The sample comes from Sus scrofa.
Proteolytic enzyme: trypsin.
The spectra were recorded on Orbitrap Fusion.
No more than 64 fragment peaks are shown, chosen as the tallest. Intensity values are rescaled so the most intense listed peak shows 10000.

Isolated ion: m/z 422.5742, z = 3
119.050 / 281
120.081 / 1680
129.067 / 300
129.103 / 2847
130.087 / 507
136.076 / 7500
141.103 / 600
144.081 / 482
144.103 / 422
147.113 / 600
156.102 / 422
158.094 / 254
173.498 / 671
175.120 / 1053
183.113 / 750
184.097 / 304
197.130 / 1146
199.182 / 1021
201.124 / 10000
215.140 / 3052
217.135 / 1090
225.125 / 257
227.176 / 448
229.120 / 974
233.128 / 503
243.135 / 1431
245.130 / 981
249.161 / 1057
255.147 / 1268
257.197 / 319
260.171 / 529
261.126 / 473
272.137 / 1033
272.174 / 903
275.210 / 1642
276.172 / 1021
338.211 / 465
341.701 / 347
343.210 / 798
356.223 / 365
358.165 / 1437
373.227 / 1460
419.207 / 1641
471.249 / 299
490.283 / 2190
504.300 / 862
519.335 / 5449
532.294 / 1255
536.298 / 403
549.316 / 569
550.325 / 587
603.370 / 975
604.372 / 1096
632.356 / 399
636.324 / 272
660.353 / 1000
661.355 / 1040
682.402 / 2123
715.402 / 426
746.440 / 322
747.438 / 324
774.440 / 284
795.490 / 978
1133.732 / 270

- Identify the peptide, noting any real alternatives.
  DLELLYPFKK
ID confidence: high

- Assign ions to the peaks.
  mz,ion
120.081,immonium F
129.103,y1-H2O
130.087,y1-NH3
136.076,immonium Y
147.113,y1
199.182,internal-LL-CO
201.124,a2
215.140,internal-LE-CO
217.135,internal-PF-CO
225.125,internal-LE-H2O
227.176,internal-LL
229.120,b2
233.128,internal-YP-CO
243.135,internal-LE
245.130,internal-PF
257.197,y2-H2O
260.171,y4 2+
261.126,internal-YP
275.210,y2
276.172,internal-FK
338.211,internal-LEL-H2O
341.701,y5 2+
356.223,internal-LEL
358.165,b3
373.227,internal-PFK
471.249,b4
519.335,y4
682.402,y5
795.490,y6

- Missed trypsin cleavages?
  1, C-terminal to K9.

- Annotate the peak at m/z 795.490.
  It is y6 at m/z 795.490: the last 6 residues (LYPFKK), charge 1+.

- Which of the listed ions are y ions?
  y1, y2, y4, y5 and y6.